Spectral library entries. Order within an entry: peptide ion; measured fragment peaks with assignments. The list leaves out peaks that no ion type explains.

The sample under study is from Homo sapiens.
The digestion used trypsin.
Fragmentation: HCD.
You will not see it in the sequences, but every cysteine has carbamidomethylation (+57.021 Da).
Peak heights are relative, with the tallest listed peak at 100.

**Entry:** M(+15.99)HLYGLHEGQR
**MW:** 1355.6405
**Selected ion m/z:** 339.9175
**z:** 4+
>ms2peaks
101.070 4 "imm Q"
102.054 6 "imm E"
110.071 54 "imm H"
136.076 100 "imm Y"
158.092 2 "y1-NH3+"
175.119 13 "y1+"
221.103 37 "b2-CH4SO+"
223.156 2 "int. HL-CO"
239.115 4 "int. HE-CO"
251.150 7 "int. HL"
267.110 4 "int. HE"
285.102 16 "b2+"
286.152 3 "y2-NH3+"
305.142 5 "y5-NH3++"
308.172 10 "int. GLH"
313.654 64 "y5++"
334.187 35 "b3-CH4SO+"
343.173 3 "y3-NH3+"
360.200 23 "y3+"
361.686 2 "y6-NH3++"
370.195 11 "y6++"
389.703 5 "y7-H2O++"
398.184 10 "b3+"
398.706 53 "y7++"
471.237 4 "int. HLYG"
480.238 11 "y8++"
489.241 43 "y4+"
626.301 21 "y5+"
739.386 2 "y6+"
Probability: 99%

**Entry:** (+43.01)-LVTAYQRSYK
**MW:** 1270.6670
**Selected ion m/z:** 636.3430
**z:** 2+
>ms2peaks
101.072 10 "imm Q"
129.102 100 "a1+"
130.086 38 "y1-NH3+"
136.076 31 "imm Y"
147.113 50 "y1+"
157.097 70 "b1+"
173.128 11 "int. VT-CO"
201.124 11 "int. VT"
256.166 26 "b2+"
339.204 18 "b3-H2O+"
357.214 8 "b3+"
410.243 19 "b4-H2O+"
458.237 9 "y7++"
508.764 24 "y8++"
553.313 5 "y4+"
558.299 23 "y9++"
627.830 5 "precursor-NH3++"
628.332 5 "precursor-NH3++ isotope"
681.361 18 "y5+"
844.430 42 "y6+"
915.469 46 "y7+"
999.492 9 "y8-NH3+"
1016.517 81 "y8+"
1115.584 9 "y9+"
1125.561 5 "b9+"
Probability: 99%